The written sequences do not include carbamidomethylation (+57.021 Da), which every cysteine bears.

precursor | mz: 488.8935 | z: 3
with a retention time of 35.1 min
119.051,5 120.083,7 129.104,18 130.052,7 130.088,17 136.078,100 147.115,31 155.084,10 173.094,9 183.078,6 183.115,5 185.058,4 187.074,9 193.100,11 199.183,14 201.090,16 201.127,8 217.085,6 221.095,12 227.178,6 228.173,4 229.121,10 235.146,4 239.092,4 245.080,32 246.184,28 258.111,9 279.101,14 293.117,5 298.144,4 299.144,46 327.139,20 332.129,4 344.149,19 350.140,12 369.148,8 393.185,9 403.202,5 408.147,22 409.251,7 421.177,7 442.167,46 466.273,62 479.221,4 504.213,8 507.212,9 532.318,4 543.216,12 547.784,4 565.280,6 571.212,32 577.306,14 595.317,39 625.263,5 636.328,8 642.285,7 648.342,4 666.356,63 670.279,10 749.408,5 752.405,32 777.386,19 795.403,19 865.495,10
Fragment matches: 147.115 [y1 +K] | 246.184 [y2 +V] | 409.251 [y3 +Y] | 466.273 [y4 +G] | 595.317 [y5 +E] | 666.356 [y6 +A] | 795.403 [y7 +E] | 327.139 [b2 +YY] | 442.167 [b3 +D] | 571.212 [b4 +E] | 670.279 [b5 +V] | 129.104 [y1-H2O] | 130.088 [y1-NH3] | 228.173 [y2-H2O] | 577.306 [y5-H2O] | 648.342 [y6-H2O] | 777.386 [y7-H2O] | 299.144 [a2] | 543.216 [a4] | 642.285 [a5] | 173.094 [int. EA-CO] | 183.078 [int. EA-H2O] | 187.074 [int. EG] | 193.100 [int. GY-CO] | 201.090 [int. EA] | 201.127 [int. EV-CO] | 217.085 [int. DE-CO] | 221.095 [int. GY] | 229.121 [int. EV] | 245.080 [int. DE] | 258.111 [int. AEG] | 279.101 [int. YD] | 332.129 [int. EGY-H2O] | 344.149 [int. DEV] | 350.140 [int. EGY] | 408.147 [int. YDE] | 421.177 [int. AEGY] | 507.212 [int. YDEV] | 136.078 [immonium Y]
First choice: YYDEVEAEGYVK
Est. probability: 99%
Mods: none
Precursor mass error: +8.9 ppm
Protein match: Ubiquitin carboxyl-terminal hydrolase 11 (USP11, P51784)
Location: 755-766
Measured neutral mass: 1463.659 Da

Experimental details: Species of origin: Homo sapiens. Proteolytic enzyme: trypsin. Fragmentation: HCD.